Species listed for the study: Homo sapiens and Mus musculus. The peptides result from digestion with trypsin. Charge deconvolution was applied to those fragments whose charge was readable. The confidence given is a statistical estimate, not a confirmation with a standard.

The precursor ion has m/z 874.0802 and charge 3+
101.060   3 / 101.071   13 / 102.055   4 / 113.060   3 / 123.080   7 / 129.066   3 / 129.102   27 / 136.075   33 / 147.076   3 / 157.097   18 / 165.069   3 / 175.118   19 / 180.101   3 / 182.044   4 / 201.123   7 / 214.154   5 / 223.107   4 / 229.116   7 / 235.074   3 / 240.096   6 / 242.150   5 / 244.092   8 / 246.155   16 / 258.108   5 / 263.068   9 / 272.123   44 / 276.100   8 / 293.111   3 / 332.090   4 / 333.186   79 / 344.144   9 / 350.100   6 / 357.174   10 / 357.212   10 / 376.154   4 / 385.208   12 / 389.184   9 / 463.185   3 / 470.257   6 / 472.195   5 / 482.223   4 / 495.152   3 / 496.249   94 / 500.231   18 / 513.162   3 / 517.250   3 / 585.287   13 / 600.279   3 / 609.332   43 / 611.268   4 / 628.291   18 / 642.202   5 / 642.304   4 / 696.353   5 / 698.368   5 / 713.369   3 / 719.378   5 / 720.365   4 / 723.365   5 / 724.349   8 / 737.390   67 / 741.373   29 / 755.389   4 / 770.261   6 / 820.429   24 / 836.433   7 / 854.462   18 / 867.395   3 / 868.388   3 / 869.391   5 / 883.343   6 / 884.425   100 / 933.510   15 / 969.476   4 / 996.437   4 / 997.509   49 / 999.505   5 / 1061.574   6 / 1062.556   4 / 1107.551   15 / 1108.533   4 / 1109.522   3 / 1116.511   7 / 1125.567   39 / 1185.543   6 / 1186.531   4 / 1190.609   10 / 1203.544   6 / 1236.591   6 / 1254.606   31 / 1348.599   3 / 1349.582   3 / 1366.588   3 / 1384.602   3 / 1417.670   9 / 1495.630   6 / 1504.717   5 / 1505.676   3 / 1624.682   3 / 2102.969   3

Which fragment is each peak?
immonium Q at 101.071, immonium E at 102.055, a2 at 129.102, immonium Y at 136.075, b2 at 157.097, y1 at 175.118, internal DL-CO at 201.123, internal QL-CO at 214.154, internal DL at 229.116, internal M[+15.9949]S at 235.074, internal EQ-H2O at 240.096, internal QL at 242.150, internal DQ at 244.092, y2 at 246.155, internal EQ at 258.108, internal DM[+15.9949] at 263.068, b3 at 272.123, internal M[+15.9949]Q at 276.100, internal YE at 293.111, internal DM[+15.9949]S-H2O at 332.090, y3 at 333.186, internal DLD at 344.144, internal DM[+15.9949]S at 350.100, internal LDQ at 357.174, a4 at 357.212, internal LDM[+15.9949] at 376.154, b4 at 385.208, internal QLM[+15.9949] at 389.184, internal LDM[+15.9949]S at 463.185, internal LDQL at 470.257, b5-H2O at 482.223, y4 at 496.249, b5 at 500.231, internal DM[+15.9949]SY at 513.162, y5 at 609.332, b6-NH3 at 611.268, b6 at 628.291, y6-H2O at 719.378, y6-NH3 at 720.365, b7-H2O at 723.365, b7-NH3 at 724.349, y6 at 737.390, b7 at 741.373, y7-CH4SO at 820.429, b8 at 854.462, y7-NH3 at 867.395, y7 at 884.425, y8-CH4SO at 933.510, b9 at 969.476, y8 at 997.509, y9-CH4SO at 1061.574, y9-H2O at 1107.551, y9-NH3 at 1108.533, b10 at 1116.511, y9 at 1125.567, b11-H2O at 1185.543, b11-NH3 at 1186.531, y10-CH4SO at 1190.609, b11 at 1203.544, y10-H2O at 1236.591, y10 at 1254.606, b12-H2O at 1348.599, b12-NH3 at 1349.582, y11 at 1417.670, y17-H2O at 2102.969

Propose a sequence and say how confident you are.
GVDLDQLLDM[+15.9949]SYEQLM[+15.9949]QLYSAR
Posterior probability: 99%

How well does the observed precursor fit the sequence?
The mass error is -0.3 ppm, as the calculated m/z is 874.0805.

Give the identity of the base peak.
You are looking at y7 at m/z 884.425, which corresponds to the last 7 residues (MQLYSAR), charge 1+.

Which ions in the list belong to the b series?
b2, b3, b4, b5, b6, b7, b8, b9, b10 and b11.